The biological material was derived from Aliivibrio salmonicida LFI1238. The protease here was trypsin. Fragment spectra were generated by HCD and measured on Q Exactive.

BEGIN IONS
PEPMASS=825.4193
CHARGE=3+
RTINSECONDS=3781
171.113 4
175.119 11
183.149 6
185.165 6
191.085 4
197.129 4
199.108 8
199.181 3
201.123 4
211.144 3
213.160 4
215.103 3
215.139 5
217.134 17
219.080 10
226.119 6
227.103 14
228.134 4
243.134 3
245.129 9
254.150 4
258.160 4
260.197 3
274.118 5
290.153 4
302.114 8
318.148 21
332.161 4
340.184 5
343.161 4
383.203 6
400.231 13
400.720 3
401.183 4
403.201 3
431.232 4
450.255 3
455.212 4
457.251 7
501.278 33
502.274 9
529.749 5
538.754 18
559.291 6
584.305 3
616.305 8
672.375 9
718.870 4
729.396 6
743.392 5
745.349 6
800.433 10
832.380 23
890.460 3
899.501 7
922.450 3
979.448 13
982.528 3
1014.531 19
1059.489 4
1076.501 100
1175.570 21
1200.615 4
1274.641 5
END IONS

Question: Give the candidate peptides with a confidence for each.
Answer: M[Oxidation]AVLAGLGAVDWVVPFSEDTPQR (very high)

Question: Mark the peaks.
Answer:
internal AV: 171.113
y1: 175.119
internal VL-CO: 185.165
a2: 191.085
internal VP: 197.129
internal TP: 199.108
internal VL: 213.160
internal VD: 215.103
internal PF-CO: 217.134
b2: 219.080
internal PQ: 226.119
internal GLG: 228.134
internal PF: 245.129
b3-CH4SO: 254.150
internal DW-CO: 274.118
a3: 290.153
internal DW: 302.114
b3: 318.148
internal PFS: 332.161
internal GAVD: 343.161
y3-NH3: 383.203
y3: 400.231
internal VDW: 401.183
b4: 431.232
y4: 501.278
b5: 502.274
y9-H2O(2+): 529.749
y9(2+): 538.754
b6: 559.291
y5: 616.305
b7: 672.375
b8: 729.396
y6: 745.349
b9: 800.433
y7: 832.380
b10: 899.501
y8: 979.448
b11: 1014.531
y9: 1076.501
y10: 1175.570
b12: 1200.615
y11: 1274.641

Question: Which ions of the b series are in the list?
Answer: b2, b3, b4, b5, b6, b7, b8, b9, b10, b11 and b12.

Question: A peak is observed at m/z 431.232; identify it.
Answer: The signal at m/z 431.232 corresponds to b4, namely the first 4 residues (MAVL), charge 1+.

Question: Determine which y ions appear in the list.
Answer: y1, y3, y4, y5, y6, y7, y8, y9, y10 and y11.

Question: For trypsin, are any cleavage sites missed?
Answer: Zero.